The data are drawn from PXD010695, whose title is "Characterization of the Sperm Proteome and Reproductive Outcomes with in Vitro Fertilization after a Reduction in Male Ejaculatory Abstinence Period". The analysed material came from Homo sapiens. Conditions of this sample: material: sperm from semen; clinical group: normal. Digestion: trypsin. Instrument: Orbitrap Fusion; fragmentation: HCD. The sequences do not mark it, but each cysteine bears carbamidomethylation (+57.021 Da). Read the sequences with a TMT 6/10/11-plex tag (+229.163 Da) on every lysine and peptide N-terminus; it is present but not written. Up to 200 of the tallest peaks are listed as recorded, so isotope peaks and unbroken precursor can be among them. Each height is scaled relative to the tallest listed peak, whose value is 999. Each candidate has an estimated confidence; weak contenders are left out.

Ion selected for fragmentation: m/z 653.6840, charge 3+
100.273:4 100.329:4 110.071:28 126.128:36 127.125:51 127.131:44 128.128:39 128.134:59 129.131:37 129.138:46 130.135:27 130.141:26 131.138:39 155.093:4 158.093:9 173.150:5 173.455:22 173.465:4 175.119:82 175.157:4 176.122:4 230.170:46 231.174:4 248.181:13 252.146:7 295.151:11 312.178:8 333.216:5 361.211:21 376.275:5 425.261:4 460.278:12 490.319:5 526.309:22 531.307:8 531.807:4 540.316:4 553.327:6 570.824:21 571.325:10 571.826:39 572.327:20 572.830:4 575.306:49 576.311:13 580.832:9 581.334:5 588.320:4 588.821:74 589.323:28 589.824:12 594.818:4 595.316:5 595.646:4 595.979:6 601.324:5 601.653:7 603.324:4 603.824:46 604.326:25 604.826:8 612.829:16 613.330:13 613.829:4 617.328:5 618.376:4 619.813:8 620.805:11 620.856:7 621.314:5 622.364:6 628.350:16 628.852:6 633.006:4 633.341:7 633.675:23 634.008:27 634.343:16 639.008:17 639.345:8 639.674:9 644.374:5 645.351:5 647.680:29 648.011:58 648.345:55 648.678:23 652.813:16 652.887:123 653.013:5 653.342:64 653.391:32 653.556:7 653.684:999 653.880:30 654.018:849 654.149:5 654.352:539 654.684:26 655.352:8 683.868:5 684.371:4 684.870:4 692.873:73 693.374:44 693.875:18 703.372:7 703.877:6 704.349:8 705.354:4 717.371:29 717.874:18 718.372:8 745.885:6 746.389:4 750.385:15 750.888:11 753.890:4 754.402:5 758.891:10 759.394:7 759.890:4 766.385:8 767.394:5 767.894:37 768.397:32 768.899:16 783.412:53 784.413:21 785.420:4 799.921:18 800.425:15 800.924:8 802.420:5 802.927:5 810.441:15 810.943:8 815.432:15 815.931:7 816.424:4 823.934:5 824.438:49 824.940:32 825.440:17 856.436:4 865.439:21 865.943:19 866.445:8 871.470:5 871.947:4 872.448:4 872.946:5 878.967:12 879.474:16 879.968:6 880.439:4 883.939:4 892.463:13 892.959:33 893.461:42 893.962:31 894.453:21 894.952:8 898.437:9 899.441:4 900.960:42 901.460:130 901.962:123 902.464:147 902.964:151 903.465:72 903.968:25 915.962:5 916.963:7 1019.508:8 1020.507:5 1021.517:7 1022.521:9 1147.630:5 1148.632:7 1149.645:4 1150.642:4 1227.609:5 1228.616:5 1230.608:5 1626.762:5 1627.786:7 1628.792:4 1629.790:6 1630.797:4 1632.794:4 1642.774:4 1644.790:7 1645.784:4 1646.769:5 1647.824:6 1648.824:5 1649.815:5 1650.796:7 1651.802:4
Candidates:
1. MVDEKDQETLHR, probability 0.99
Precursor mass error: +0.2 ppm; Bonds covered: 10 of 11; Neutral mass: 1958.030 Da; Order taken from the database: Q7-E8
Fragment matches: 175.12 = y1 | 312.18 = y2 | 425.26 = y3 | 526.31 = y4 | 783.41 = y6 | 898.44 = y7 | 628.35 = y8^2 | 692.87 = y9^2 | 750.39 = y10^2 | 799.92 = y11^2 | 361.21 = b1 | 460.28 = b2 | 575.31 = b3 | 704.35 = b4 | 531.31 = b5^2 | 588.82 = b6^2 | 717.37 = b8^2 | 767.89 = b9^2 | 824.44 = b10^2 | 892.96 = b11^2 | 158.09 = y1-17 | 295.15 = y2-17 | 766.39 = y6-17 | 683.87 = y9-18^2 | 758.89 = b9-18^2 | 815.43 = b10-18^2 | 333.22 = a1 | 647.68 = precursor-18^3 | 648.01 = precursor-17^3 | 653.68 = precursor^3 | 110.07 = immonium H | 230.17 = intact tag | 126.13 = reporter ion | 127.13 = reporter ion | 127.13 = reporter ion | 128.13 = reporter ion | 128.13 = reporter ion | 129.13 = reporter ion | 129.14 = reporter ion | 130.14 = reporter ion | 130.14 = reporter ion | 131.14 = reporter ion | 176.12 = y1 iso1 | 231.17 = intact tag iso1 | 531.81 = b5^2 iso1 | 576.31 = b3 iso1 | 589.32 = b6^2 iso1 | 589.82 = b6^2 iso2 | 628.85 = y8^2 iso1 | 648.35 = precursor-17^3 iso1 | 648.68 = precursor-17^3 iso2 | 654.02 = precursor^3 iso1 | 654.35 = precursor^3 iso2 | 654.68 = precursor^3 iso3 | 684.37 = y9-18^2 iso1 | 684.87 = y9-18^2 iso2 | 693.37 = y9^2 iso1 | 693.88 = y9^2 iso2 | 705.35 = b4 iso1 | 717.87 = b8^2 iso1 | 718.37 = b8^2 iso2 | 750.89 = y10^2 iso1 | 759.39 = b9-18^2 iso1 | 759.89 = b9-18^2 iso2 | 767.39 = y6-17 iso1 | 768.40 = b9^2 iso1 | 768.90 = b9^2 iso2 | 784.41 = y6 iso1 | 785.42 = y6 iso2 | 800.43 = y11^2 iso1 | 800.92 = y11^2 iso2 | 815.93 = b10-18^2 iso1 | 824.94 = b10^2 iso1 | 825.44 = b10^2 iso2 | 893.46 = b11^2 iso1 | 893.96 = b11^2 iso2 | 899.44 = y7 iso1